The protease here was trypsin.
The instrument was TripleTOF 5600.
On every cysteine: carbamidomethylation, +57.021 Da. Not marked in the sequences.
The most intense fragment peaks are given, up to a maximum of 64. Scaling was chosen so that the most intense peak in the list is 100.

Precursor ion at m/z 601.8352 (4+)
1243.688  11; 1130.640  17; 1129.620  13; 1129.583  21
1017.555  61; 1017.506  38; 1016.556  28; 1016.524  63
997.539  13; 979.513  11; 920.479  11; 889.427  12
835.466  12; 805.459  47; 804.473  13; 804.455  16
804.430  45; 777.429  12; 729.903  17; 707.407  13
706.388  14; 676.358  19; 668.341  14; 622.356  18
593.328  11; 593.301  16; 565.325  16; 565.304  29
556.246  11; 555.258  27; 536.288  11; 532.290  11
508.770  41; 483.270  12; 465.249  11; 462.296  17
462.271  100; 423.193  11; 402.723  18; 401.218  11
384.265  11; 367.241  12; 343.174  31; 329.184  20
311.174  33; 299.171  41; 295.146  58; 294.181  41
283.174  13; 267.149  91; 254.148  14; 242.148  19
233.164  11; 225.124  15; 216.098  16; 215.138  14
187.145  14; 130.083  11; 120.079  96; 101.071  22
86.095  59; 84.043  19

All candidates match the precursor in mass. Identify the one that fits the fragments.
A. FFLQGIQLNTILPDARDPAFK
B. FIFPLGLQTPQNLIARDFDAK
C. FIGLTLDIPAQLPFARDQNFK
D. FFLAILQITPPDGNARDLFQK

Option A.

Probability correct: 0.99
Identified fragments: y2 (294.181); y4 (462.271); y7 (804.430); y7 2+ (402.723); y9 (1016.524); y9 2+ (508.770); y10 (1129.583); y10 2+ (565.304); b2 (295.146); b4 (536.288); b5 (593.301); b6 (706.388); b20 2+ (1129.620); y14-NH3 2+ (777.429); a2 (267.149); internal TI-CO (187.145); internal TI (215.138); internal NT (216.098); internal LQ (242.148); internal LQG (299.171); internal LNT (329.184); internal DAR (343.174); imm(Q-NH3) (84.043); imm(L/I) (86.095); imm(Q) (101.071); imm(F) (120.079)